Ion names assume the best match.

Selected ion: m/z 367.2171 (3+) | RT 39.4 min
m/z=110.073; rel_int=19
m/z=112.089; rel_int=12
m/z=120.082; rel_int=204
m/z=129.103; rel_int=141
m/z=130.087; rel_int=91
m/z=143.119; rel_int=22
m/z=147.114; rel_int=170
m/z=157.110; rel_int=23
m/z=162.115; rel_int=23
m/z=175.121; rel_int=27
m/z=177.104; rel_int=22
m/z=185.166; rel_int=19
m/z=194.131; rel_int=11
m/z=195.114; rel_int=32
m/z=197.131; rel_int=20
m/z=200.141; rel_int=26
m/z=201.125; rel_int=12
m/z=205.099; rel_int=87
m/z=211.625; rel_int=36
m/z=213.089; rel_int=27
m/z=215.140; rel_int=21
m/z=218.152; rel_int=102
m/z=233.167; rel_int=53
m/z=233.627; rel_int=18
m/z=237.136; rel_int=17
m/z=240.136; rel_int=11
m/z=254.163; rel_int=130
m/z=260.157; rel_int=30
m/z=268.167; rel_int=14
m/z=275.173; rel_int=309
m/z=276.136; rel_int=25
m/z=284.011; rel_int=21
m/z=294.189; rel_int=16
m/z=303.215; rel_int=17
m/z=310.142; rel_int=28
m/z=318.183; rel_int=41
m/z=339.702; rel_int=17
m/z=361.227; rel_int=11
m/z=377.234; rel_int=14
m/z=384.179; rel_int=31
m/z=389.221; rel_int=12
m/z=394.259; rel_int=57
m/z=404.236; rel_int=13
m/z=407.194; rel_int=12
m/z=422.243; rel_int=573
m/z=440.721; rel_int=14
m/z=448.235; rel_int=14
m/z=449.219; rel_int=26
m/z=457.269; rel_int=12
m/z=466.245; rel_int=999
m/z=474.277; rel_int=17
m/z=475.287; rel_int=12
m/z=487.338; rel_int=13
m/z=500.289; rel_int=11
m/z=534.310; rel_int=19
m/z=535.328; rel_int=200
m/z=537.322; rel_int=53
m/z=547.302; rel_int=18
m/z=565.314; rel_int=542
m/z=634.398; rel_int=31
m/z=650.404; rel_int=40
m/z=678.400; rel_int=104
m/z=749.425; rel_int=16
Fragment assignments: immonium R-NH3 at 112.09, immonium F at 120.08, y1-H2O+ at 129.10, y1-NH3+ at 130.09, y1+ at 147.11, internal FG-CO at 177.10, internal PP at 195.11, y2-H2O+ at 200.14, y2-NH3+ at 201.13, internal FG at 205.10, y4++ at 211.63, internal PD at 213.09, y2+ at 218.15, b4++ at 233.63, b2-NH3+ at 237.14, b2+ at 254.16, y5++ at 268.17, y3+ at 275.17, internal FGA at 276.14, internal PPD at 310.14, internal LFG at 318.18, b6++ at 339.70, internal LFGA at 389.22, b7-H2O++ at 404.24, y4+ at 422.24, b4-H2O+ at 448.24, b4-NH3+ at 449.22, b4+ at 466.25, y5+ at 535.33, a5+ at 537.32, b5-H2O+ at 547.30, b5+ at 565.31, y6+ at 634.40, a6+ at 650.40, b6+ at 678.40, y7+ at 749.43
Proposed peptide: RPPDVLFGAK
Probability correct: 99%
PTMs: none | Formula: C51H82N14O13 | Calculated monoisotopic mass: 1098.6186 Da | Mass error: +9.9 ppm | Matched intensity: 88% | From protein: Cyclin-dependent kinase 5 (CDK5, Q00535) | Measured neutral mass: 1098.629 Da | Residues the ladder does not order: R1-P2

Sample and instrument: The sample was sourced from Homo sapiens. The spectra were recorded with HCD fragmentation.